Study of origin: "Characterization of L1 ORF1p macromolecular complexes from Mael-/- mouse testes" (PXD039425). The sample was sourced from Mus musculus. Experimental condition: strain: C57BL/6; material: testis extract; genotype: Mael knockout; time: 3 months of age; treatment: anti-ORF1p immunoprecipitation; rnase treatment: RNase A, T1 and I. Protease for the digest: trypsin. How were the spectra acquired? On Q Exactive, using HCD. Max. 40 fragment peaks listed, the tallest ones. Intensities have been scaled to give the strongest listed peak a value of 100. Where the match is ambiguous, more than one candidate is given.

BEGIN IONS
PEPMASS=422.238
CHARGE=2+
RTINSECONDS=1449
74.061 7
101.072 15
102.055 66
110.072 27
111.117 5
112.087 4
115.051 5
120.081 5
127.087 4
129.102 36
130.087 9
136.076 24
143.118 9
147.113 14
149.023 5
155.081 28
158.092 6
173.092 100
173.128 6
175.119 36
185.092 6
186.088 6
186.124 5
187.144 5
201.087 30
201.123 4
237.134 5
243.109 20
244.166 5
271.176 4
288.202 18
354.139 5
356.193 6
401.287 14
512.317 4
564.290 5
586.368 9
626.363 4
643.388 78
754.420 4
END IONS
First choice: AEGGQILR
Confidence: firm, 99%
Modifications: none | Monoisotopic mass: 842.4610 Da | Explained intensity: 66% | Bonds covered: 5 of 7 | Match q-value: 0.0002 | From protein: Sorting nexin-16 (Snx16, Q8C080) | Measured neutral mass: 842.461 Da
Fragment ions: 101.072 immonium Q; 102.055 immonium E; 112.087 immonium R-17; 115.051 int. GG; 158.092 y1-17; 173.092 a2; 175.119 y1; 186.088 int. GQ; 201.087 b2; 243.109 int. GGQ; 271.176 y2-17; 288.202 y2; 356.193 int. GGQI; 401.287 y3; 512.317 y4-17; 586.368 y5; 626.363 y6-17; 643.388 y6; 754.420 y7-18